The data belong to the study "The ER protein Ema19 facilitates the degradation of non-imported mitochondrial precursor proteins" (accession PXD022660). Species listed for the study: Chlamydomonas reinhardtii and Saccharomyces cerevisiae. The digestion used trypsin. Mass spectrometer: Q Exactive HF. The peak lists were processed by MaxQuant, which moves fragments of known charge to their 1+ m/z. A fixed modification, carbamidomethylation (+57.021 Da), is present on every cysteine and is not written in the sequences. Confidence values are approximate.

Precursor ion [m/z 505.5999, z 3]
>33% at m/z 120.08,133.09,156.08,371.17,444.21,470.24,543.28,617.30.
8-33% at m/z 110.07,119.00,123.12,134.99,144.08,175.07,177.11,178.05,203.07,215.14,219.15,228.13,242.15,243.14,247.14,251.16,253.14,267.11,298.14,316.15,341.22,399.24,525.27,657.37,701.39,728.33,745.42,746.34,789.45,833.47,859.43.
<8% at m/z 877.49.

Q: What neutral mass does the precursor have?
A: (m/z − 1.00728) × 3 = 1513.778 Da.

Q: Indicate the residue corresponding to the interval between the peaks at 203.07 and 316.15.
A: The residue mass of leucine or isoleucine (L/I) is 113.08, which matches the gap of 113.08.

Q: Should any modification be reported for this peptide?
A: Modifications to report: none.

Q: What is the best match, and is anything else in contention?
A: DSLQVILEFVSQH
Confidence in the match: 0.99

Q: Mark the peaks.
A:
imm H	110.07
imm F	120.08
y1	156.08
a2	175.07
b2	203.07
int. LE-CO	215.14
int. FV-CO	219.15
int. QV	228.13
int. LQ	242.15
int. LE	243.14
int. FV	247.14
y2-NH3	267.11
b3-H2O	298.14
b3	316.15
int. LQV	341.22
y3	371.17
b4	444.21
y4	470.24
b5-H2O	525.27
b5	543.28
y5	617.30
y6-H2O	728.33
y6	746.34
y7	859.43

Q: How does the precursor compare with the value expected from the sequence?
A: The calculated value is m/z 505.5998, and the resulting error is +0.1 ppm.

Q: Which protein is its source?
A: Importin beta SMX1 (SXM1, Q04175, Saccharomyces cerevisiae), residues 932 to 944.